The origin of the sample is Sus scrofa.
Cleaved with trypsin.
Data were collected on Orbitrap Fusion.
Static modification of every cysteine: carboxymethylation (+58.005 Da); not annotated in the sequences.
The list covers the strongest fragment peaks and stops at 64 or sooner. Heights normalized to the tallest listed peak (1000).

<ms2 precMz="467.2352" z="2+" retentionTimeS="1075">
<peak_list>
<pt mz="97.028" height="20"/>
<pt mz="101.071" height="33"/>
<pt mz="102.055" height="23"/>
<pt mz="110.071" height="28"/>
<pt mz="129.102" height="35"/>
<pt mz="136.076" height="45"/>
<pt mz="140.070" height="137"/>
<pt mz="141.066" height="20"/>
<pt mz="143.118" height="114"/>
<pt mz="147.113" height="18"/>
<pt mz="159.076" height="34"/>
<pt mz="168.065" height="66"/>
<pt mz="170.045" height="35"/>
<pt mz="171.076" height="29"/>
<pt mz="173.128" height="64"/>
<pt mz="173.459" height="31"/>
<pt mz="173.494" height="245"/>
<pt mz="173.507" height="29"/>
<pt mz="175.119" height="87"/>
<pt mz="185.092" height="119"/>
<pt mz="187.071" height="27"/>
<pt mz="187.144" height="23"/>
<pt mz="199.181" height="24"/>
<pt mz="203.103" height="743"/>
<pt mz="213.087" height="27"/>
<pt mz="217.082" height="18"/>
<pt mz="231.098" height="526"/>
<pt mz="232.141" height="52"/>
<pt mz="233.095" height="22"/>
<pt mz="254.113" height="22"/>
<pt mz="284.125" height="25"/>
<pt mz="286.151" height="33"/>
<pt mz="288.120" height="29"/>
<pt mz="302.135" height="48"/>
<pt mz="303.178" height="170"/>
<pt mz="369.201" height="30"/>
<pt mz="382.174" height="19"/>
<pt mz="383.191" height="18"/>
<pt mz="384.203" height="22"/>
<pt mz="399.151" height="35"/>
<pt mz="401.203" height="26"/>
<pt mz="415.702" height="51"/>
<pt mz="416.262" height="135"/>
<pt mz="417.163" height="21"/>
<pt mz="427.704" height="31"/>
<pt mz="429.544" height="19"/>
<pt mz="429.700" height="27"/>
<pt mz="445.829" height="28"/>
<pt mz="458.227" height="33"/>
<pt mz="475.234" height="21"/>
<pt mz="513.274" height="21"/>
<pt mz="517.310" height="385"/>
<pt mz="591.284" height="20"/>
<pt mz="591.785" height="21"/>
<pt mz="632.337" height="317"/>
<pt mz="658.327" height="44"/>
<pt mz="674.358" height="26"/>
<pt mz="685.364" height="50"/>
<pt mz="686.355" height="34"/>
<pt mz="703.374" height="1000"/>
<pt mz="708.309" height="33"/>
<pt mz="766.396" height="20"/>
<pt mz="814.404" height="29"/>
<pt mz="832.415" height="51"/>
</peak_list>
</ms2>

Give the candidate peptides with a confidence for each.
TEADTIAGR
Confidence: 99%

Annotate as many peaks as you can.
y(1) at 175.12, y(2) at 232.14, y(3) at 303.18, y(4) at 416.26, y(5) at 517.31, y(6) at 632.34, y(7) at 703.37, y(8) at 832.42, b(2) at 231.10, b(3) at 302.14, b(4) at 417.16, y(3)-NH3 at 286.15, y(7)-H2O at 685.36, y(8)-H2O at 814.40, b(2)-H2O at 213.09, b(3)-H2O at 284.13, b(4)-H2O at 399.15, a(2) at 203.10, parent-H2O(2+) at 458.23, internal AD-CO at 159.08, internal AD at 187.07, internal DT at 217.08, internal ADT at 288.12, internal ADTI at 401.20, imm. E at 102.06

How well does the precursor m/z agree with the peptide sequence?
The mass error is -0.5 ppm, as the calculated m/z is 467.2354.